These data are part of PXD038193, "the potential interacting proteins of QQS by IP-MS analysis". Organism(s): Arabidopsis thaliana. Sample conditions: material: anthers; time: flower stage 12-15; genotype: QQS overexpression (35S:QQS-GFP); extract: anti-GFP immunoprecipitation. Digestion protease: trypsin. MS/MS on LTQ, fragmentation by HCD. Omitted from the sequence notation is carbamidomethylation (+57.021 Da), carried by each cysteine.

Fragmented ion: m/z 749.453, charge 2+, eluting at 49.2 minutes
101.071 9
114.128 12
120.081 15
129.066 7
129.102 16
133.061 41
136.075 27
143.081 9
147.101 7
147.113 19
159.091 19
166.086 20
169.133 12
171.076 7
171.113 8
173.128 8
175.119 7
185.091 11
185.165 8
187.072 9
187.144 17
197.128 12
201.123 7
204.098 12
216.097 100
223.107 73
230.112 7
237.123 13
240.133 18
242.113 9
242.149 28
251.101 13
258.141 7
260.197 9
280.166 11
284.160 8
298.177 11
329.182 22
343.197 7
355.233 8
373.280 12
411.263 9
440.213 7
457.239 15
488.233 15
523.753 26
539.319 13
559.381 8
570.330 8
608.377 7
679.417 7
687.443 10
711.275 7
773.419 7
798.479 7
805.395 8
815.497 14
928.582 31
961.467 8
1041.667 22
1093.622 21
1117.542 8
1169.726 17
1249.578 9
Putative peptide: TNIQILQQSVLLK
Reliability: 0.99
Mods: none; Molecular formula: C67H120N18O20; Intensity explained: 35%; Backbone bonds with an ion: 10 of 12; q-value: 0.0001; Precursor neutral mass: 1496.891 Da
Ion assignments:
- 216.097: b2
- 928.582: y8
- 329.182: b3
- 1041.667: y9
- 147.113: y1
- 1169.726: y10
- 129.102: y1-H2O
- 457.239: b4
- 815.497: y7
- 373.280: y3
- 687.443: y6
- 260.197: y2
- 101.071: imm. Q
- 570.330: b5
- 355.233: internal-IQI
- 559.381: y5
- 440.213: b4-NH3
- 798.479: y7-NH3